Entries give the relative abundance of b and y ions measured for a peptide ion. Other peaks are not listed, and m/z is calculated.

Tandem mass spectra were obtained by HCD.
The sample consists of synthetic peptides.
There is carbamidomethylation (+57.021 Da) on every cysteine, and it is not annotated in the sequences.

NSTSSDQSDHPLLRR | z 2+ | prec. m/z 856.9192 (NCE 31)
(175.119, 28.42%) y1
(202.082, 4.21%) b2
(303.130, 1.92%) b3
(390.162, 1.97%) b4
(444.304, 2.26%) y3
(561.312, 74.66%) y9 2+
(592.221, 6.54%) b6
(618.826, 2.07%) y10 2+
(654.441, 9.83%) y5
(662.342, 2.56%) y11 2+
(705.858, 2.08%) y12 2+
(720.279, 3.71%) b7
(756.382, 3.42%) y13 2+
(791.500, 100.00%) y6
(799.898, 2.00%) y14 2+
(906.527, 1.61%) y7
(922.338, 31.62%) b9
(1059.397, 5.65%) b10
(1121.617, 1.37%) y9
(1269.534, 1.59%) b12
(1538.719, 5.65%) b14

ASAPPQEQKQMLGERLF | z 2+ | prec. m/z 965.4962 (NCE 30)
(159.076, 1.14%) b2
(327.166, 2.05%) b4
(424.219, 1.23%) b5
(435.271, 3.25%) y3
(552.278, 1.70%) b6
(564.314, 1.02%) y4
(621.336, 7.96%) y5
(681.320, 1.84%) b7
(734.420, 4.23%) y6
(753.890, 1.84%) y12 2+
(802.417, 11.93%) y13 2+
(809.379, 0.98%) b8
(826.415, 2.00%) b15 2+
(850.943, 100.00%) y14 2+
(865.460, 5.64%) y7
(886.462, 8.37%) y15 2+
(929.978, 1.12%) y16 2+
(993.519, 6.64%) y8
(1065.532, 1.18%) b10
(1121.614, 4.82%) y9
(1249.672, 5.80%) y10
(1309.657, 1.58%) b12
(1378.715, 3.92%) y11
(1506.773, 1.39%) y12
(1603.826, 8.49%) y13
(1700.879, 1.71%) y14

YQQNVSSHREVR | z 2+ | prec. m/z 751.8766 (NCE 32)
(175.119, 56.25%) y1
(274.187, 100.00%) y2
(292.129, 26.44%) b2
(403.230, 9.03%) y3
(420.188, 7.31%) b3
(534.231, 6.11%) b4
(606.316, 9.93%) y10 2+
(615.286, 6.12%) b10 2+
(633.299, 7.73%) b5
(870.454, 9.95%) y7
(1211.624, 7.53%) y10
(1229.566, 40.55%) b10
(1328.634, 23.06%) b11

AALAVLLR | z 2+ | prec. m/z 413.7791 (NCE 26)
(143.081, 21.52%) b2
(175.119, 13.61%) y1
(256.166, 29.54%) b3
(288.203, 10.56%) y2
(327.203, 10.86%) b4
(342.742, 14.37%) y6 2+
(401.287, 31.32%) y3
(426.271, 5.44%) b5
(500.355, 69.78%) y4
(571.393, 100.00%) y5
(684.477, 46.44%) y6
(755.514, 4.54%) y7

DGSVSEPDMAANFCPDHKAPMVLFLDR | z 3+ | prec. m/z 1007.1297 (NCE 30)
(173.056, 16.21%) b2
(175.119, 60.50%) y1
(260.088, 100.00%) b3
(290.146, 3.32%) y2
(359.156, 16.09%) b4
(403.230, 3.90%) y3
(446.188, 14.95%) b5
(550.298, 13.56%) y4
(575.231, 12.51%) b6
(663.382, 11.27%) y5
(663.871, 13.00%) y11 2+
(762.451, 8.59%) y6
(769.911, 13.49%) y13 2+
(849.926, 11.62%) y14 2+
(923.461, 9.22%) y15 2+
(980.482, 19.35%) y16 2+
(990.544, 64.01%) y8
(1016.001, 20.23%) y17 2+
(1051.519, 24.45%) y18 2+
(1061.581, 44.51%) y9
(1117.039, 16.09%) y19 2+
(1174.553, 8.37%) y20 2+
(1189.676, 18.13%) y10
(1223.079, 93.75%) y21 2+
(1287.601, 8.18%) y22 2+
(1326.735, 35.74%) y11
(1331.117, 23.28%) y23 2+
(1538.815, 22.67%) y13
(1698.845, 4.06%) y14

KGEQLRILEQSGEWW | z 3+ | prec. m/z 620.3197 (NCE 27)
(186.124, 0.34%) b2
(205.097, 39.06%) y1
(315.166, 0.59%) b3
(391.176, 14.47%) y2
(413.251, 0.44%) b7 2+
(443.225, 0.34%) b4
(469.793, 0.73%) b8 2+
(534.314, 1.78%) b9 2+
(556.309, 0.46%) b5
(598.343, 5.22%) b10 2+
(641.859, 4.61%) b11 2+
(670.370, 7.42%) b12 2+
(734.891, 100.00%) b13 2+
(825.494, 0.85%) b7
(827.931, 57.71%) b14 2+
(865.928, 0.54%) y14 2+
(938.578, 1.71%) b8
(1067.621, 1.38%) b9
(1468.775, 1.30%) b13

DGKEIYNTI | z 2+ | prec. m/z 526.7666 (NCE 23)
(132.102, 78.27%) y1
(233.150, 100.00%) y2
(301.151, 6.60%) b3
(347.193, 15.34%) y3
(410.695, 34.08%) b7 2+
(430.193, 19.76%) b4
(461.219, 83.15%) b8 2+
(510.256, 21.70%) y4
(543.277, 90.62%) b5
(706.341, 71.34%) b6
(820.384, 86.52%) b7
(921.431, 80.91%) b8

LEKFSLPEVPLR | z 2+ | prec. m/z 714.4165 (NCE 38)
(175.119, 15.14%) y1
(243.134, 8.18%) b2
(288.203, 0.82%) y2
(355.713, 1.67%) y6 2+
(371.229, 3.53%) b3
(385.256, 19.21%) y3
(412.255, 0.64%) y7 2+
(484.324, 39.60%) y4
(518.297, 15.67%) b4
(593.353, 3.83%) y10 2+
(605.329, 4.39%) b5
(613.367, 3.85%) y5
(710.420, 100.00%) y6
(718.413, 2.89%) b6
(823.504, 17.26%) y7
(910.536, 59.13%) y8
(1057.604, 49.07%) y9
(1185.699, 8.78%) y10
(1314.742, 0.93%) y11

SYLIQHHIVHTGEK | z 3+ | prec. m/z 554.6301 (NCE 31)
(147.113, 5.76%) y1
(251.103, 48.22%) b2
(276.155, 1.98%) y2
(286.145, 1.58%) y5 2+
(333.177, 7.23%) y3
(335.680, 0.87%) y6 2+
(364.187, 15.12%) b3
(392.222, 1.18%) y7 2+
(434.225, 13.71%) y4
(440.227, 1.75%) b7 2+
(460.751, 7.59%) y8 2+
(477.271, 1.15%) b4
(496.769, 1.01%) b8 2+
(529.281, 27.12%) y9 2+
(546.303, 0.32%) b9 2+
(571.283, 15.25%) y5
(593.310, 13.10%) y10 2+
(614.833, 0.82%) b10 2+
(649.852, 54.05%) y11 2+
(670.352, 16.92%) y6
(693.867, 0.31%) b12 2+
(706.394, 100.00%) y12 2+
(758.389, 2.47%) b13 2+
(783.436, 13.72%) y7
(787.926, 6.37%) y13 2+
(879.447, 3.63%) b7
(920.495, 16.52%) y8
(992.531, 0.33%) b8
(1057.554, 7.67%) y9
(1091.600, 0.76%) b9
(1185.612, 1.36%) y10

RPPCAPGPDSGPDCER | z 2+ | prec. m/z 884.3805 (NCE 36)
(175.119, 37.43%) y1
(254.161, 7.64%) b2
(464.192, 73.54%) y3
(582.282, 9.80%) b5
(736.356, 5.74%) b7
(806.330, 23.78%) y15 2+
(820.325, 100.00%) y7
(948.436, 82.03%) b9
(1092.489, 19.06%) b11
(1186.479, 11.22%) y11
(1304.569, 35.28%) b13
(1514.600, 7.07%) y14

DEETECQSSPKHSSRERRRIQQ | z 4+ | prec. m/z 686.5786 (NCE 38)
(147.076, 7.32%) y1
(245.077, 100.00%) b2
(374.119, 21.20%) b3
(428.765, 28.17%) y6 2+
(559.984, 19.79%) y13 3+
(588.994, 9.44%) y14 3+
(618.005, 35.60%) y15 3+
(660.691, 29.74%) y16 3+
(714.035, 58.89%) y17 3+
(757.049, 39.16%) y18 3+
(790.732, 84.96%) y19 3+
(833.746, 47.80%) y20 3+
(839.472, 18.65%) y13 2+
(926.504, 12.88%) y15 2+

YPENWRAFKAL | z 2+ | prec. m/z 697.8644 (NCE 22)
(132.102, 1.42%) y1
(203.139, 5.28%) y2
(261.123, 6.05%) b2
(331.234, 8.69%) y3
(390.166, 7.66%) b3
(478.302, 2.56%) y4
(503.285, 2.24%) y8 2+
(504.209, 3.17%) b4
(532.751, 1.93%) b8 2+
(549.340, 2.75%) y5
(567.806, 12.93%) y9 2+
(596.799, 90.28%) b9 2+
(616.333, 66.06%) y10 2+
(632.317, 100.00%) b10 2+
(705.441, 4.46%) y6
(846.389, 2.96%) b6
(891.520, 4.60%) y7
(917.426, 3.27%) b7
(1005.563, 9.24%) y8
(1064.495, 11.94%) b8
(1134.605, 10.10%) y9
(1192.590, 4.28%) b9
(1231.658, 3.05%) y10

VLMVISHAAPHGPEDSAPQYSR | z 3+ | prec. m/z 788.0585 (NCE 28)
(175.119, 20.64%) y1
(213.160, 68.12%) b2
(344.200, 37.08%) b3
(443.269, 12.14%) b4
(575.262, 16.97%) y10 2+
(603.773, 23.94%) y11 2+
(650.326, 35.86%) y5
(672.302, 20.76%) y12 2+
(720.829, 29.13%) y13 2+
(756.347, 58.79%) y14 2+
(791.866, 28.96%) y15 2+
(808.395, 28.98%) y7
(860.395, 40.89%) y16 2+
(903.911, 71.97%) y17 2+
(922.518, 31.71%) b9
(960.453, 100.00%) y18 2+
(969.481, 77.34%) b19 2+
(1009.988, 57.76%) y19 2+
(1075.508, 71.97%) y20 2+
(1149.517, 20.52%) y10
(1206.539, 19.90%) y11

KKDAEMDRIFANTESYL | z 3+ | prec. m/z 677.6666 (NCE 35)
(129.102, 99.61%) b2 2+
(132.102, 91.31%) y1
(257.197, 24.01%) b2
(295.165, 82.13%) y2
(372.224, 18.46%) b3
(382.197, 7.42%) y3
(487.740, 11.42%) b8 2+
(544.282, 8.82%) b9 2+
(572.304, 10.54%) b5
(617.816, 29.81%) b10 2+
(653.335, 48.63%) b11 2+
(703.344, 6.23%) b6
(710.356, 100.00%) b12 2+
(730.348, 7.72%) y12 2+
(760.880, 62.99%) b13 2+
(818.371, 12.59%) b7
(825.401, 54.39%) b14 2+
(868.917, 67.04%) b15 2+
(950.449, 16.32%) b16 2+
(974.472, 6.65%) b8